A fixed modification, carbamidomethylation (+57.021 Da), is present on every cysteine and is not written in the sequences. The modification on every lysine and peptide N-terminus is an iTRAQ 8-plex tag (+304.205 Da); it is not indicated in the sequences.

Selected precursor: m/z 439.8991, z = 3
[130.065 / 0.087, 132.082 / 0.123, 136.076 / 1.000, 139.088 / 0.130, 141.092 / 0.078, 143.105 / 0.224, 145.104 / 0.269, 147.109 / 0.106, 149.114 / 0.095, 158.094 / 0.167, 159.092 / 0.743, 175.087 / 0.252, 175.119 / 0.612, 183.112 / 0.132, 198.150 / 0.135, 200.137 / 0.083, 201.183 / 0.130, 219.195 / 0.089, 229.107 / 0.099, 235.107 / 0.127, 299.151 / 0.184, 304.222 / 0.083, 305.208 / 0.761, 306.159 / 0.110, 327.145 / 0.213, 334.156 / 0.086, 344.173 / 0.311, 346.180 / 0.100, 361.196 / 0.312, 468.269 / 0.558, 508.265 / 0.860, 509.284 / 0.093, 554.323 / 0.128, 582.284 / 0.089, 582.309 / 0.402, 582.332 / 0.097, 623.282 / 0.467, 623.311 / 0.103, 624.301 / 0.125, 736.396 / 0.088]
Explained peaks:
y1+ 175.12
y2+ 361.20
y3+ 508.27
y4+ 623.28
b1+ 468.27
b2+ 582.31
y1-NH3+ 158.09
y2-NH3+ 344.17
a2+ 554.32
Imm-Y 136.08
Imm-W 159.09
intact tag 305.21
Best match: YNLDFWR
Estimated probability: 99%
Modified residues: only the fixed ones
Error: -5.0 ppm
Backbone bonds with an ion: 6 of 6
Protein: GDP-L-fucose synthase (GFUS, A0ABI7VUK0)
Protein positions: 88-94
Species: Felis catus
Neutral mass: 1316.675 Da

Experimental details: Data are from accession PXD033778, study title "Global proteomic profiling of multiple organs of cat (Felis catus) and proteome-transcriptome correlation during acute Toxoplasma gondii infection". Sample species: Felis catus. Sample conditions: time: 7 days post-infection. The digestion used trypsin. Instrument = TripleTOF 5600.